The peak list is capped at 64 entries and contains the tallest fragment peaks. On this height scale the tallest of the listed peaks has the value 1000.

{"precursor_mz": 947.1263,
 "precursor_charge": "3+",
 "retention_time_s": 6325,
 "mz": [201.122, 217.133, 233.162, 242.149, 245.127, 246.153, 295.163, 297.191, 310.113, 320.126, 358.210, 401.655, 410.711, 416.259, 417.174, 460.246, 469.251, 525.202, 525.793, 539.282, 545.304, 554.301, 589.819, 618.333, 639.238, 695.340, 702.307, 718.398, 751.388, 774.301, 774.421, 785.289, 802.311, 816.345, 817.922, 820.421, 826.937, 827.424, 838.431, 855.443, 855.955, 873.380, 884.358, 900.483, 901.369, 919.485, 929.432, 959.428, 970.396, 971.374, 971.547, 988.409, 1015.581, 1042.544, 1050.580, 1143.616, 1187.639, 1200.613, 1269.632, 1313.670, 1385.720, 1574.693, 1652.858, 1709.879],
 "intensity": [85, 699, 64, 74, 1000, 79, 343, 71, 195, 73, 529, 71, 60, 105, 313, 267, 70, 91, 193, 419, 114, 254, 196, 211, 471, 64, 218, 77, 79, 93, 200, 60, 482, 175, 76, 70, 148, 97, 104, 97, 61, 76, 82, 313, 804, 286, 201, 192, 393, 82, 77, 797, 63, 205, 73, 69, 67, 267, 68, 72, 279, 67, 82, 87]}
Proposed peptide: (+57.02)-HDSQNYVSPGFDGLDNLITGLPFLY [35%]; alternatively other [65%]
Measured neutral mass: 2838.357 Da
Assigned peaks:
901.369 b7
988.409 b8
358.210 internal-LPF
802.311 b6
639.238 b5
539.282 y4
970.396 b8-H2O
295.163 y2
417.174 internal-PGFD
310.113 b2
525.202 b4
971.374 b8-NH3
884.358 b7-NH3
873.380 a7
320.126 b5++
401.655 b6++
1574.693 b14
785.289 b6-NH3

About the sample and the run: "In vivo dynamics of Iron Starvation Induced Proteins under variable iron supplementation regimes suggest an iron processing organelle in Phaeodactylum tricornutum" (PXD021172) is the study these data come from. The sample under study is from Phaeodactylum tricornutum. Peptides were generated by digestion with trypsin. Mass spectrometer used: Q Exactive Plus.